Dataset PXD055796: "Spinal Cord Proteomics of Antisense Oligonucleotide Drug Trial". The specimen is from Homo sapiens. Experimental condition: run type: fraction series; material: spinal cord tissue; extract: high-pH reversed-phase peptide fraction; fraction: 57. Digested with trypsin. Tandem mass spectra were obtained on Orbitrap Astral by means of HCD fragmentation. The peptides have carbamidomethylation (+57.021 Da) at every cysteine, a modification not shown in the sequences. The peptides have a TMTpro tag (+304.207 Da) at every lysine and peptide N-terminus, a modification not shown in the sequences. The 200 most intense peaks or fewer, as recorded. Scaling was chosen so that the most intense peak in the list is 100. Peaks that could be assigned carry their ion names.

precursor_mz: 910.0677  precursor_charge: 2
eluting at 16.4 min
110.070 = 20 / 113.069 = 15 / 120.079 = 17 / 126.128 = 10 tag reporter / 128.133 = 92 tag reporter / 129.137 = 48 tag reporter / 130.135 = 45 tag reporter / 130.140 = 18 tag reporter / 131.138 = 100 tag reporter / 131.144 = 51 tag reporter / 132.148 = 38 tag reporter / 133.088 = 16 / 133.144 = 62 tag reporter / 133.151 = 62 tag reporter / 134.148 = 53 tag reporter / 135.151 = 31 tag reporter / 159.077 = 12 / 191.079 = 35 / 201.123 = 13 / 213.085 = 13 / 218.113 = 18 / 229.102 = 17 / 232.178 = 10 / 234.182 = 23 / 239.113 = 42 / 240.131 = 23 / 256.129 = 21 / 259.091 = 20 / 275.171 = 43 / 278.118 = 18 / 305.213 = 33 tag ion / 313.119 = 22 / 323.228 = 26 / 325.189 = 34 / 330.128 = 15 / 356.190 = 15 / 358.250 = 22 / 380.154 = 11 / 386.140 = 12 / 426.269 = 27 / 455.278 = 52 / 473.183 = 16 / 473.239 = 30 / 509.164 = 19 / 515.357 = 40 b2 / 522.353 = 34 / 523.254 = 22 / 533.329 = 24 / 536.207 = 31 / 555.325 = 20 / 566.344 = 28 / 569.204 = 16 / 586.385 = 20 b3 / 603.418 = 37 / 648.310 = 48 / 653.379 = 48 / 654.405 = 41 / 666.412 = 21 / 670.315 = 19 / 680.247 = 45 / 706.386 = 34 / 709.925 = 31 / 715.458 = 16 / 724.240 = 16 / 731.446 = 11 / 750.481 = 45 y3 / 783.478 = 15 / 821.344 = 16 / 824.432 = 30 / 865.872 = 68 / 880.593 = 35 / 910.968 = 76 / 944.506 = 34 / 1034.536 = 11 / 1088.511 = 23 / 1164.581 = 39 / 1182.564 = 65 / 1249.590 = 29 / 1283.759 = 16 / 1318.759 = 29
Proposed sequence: PIAQLLELWK
Assignment confidence: 0.90
Alternatives: none
Modified residues: only the fixed ones
Calculated monoisotopic mass: 1818.1264 Da
Precursor mass error: -3.1 ppm
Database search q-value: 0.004
Precursor neutral mass: 1818.121 Da
Order taken from the database: P1-I2, Q4-E7, L8-K10